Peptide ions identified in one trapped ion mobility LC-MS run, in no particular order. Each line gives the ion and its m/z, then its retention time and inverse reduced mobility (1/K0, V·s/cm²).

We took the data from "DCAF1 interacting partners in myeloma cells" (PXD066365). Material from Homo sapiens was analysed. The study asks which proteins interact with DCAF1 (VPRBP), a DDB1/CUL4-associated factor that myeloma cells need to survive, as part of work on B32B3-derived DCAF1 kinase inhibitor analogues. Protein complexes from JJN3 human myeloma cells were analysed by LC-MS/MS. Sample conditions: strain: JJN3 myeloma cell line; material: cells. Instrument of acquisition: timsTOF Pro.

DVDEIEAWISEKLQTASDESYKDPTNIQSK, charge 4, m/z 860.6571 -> 1/K0 1.015, RT 106.6 min
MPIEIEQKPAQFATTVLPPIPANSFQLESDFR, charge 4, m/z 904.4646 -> 1/K0 0.921, RT 108.0 min
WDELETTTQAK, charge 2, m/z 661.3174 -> 1/K0 0.923, RT 52.5 min
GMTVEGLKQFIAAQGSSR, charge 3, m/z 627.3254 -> 1/K0 0.891, RT 87.7 min
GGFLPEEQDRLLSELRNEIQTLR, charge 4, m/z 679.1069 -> 1/K0 0.875, RT 107.6 min
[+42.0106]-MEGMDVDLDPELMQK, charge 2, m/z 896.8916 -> 1/K0 1.119, RT 105.1 min
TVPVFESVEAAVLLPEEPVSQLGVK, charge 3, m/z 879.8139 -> 1/K0 0.975, RT 112.0 min
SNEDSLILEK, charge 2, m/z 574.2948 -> 1/K0 0.867, RT 54.0 min
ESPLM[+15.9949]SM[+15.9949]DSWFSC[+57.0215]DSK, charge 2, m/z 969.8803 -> 1/K0 1.112, RT 73.5 min
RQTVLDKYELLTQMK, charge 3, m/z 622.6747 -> 1/K0 0.854, RT 74.9 min
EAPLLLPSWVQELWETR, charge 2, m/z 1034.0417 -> 1/K0 1.211, RT 117.1 min
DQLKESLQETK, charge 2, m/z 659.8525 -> 1/K0 0.952, RT 39.1 min
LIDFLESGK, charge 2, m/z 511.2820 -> 1/K0 0.831, RT 78.1 min
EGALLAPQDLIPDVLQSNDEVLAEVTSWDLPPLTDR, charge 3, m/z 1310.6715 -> 1/K0 1.154, RT 118.9 min
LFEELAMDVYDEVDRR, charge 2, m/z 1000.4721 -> 1/K0 1.233, RT 104.9 min
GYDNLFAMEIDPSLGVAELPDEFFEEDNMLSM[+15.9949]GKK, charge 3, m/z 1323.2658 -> 1/K0 1.199, RT 115.8 min
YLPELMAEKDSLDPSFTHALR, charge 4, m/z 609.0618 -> 1/K0 0.901, RT 91.3 min
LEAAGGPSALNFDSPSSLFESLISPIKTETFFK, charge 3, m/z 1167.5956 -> 1/K0 1.125, RT 116.7 min
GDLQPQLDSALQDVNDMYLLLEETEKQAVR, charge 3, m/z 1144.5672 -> 1/K0 1.248, RT 117.5 min
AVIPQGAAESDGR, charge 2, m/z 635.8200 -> 1/K0 0.901, RT 42.2 min
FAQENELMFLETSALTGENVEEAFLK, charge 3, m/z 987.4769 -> 1/K0 1.190, RT 115.7 min
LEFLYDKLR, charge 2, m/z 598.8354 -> 1/K0 0.934, RT 74.1 min
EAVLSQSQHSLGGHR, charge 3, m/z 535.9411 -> 1/K0 0.800, RT 35.1 min
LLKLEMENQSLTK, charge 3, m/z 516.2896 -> 1/K0 0.774, RT 64.8 min
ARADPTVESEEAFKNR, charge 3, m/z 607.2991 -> 1/K0 0.886, RT 43.1 min
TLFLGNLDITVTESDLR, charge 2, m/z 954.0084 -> 1/K0 1.140, RT 105.3 min
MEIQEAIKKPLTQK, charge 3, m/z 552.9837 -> 1/K0 0.821, RT 53.6 min
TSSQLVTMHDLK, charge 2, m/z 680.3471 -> 1/K0 0.969, RT 49.9 min
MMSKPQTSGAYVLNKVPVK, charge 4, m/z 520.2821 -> 1/K0 0.849, RT 59.4 min
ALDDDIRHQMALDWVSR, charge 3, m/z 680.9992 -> 1/K0 0.849, RT 89.4 min
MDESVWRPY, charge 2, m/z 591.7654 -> 1/K0 0.861, RT 72.7 min
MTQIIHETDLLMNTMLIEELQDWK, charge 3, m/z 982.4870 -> 1/K0 1.164, RT 115.1 min
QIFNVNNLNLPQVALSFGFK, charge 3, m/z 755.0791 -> 1/K0 1.002, RT 113.4 min
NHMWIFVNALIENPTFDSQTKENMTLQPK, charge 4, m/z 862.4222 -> 1/K0 1.020, RT 104.0 min
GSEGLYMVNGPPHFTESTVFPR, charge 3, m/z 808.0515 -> 1/K0 0.923, RT 91.7 min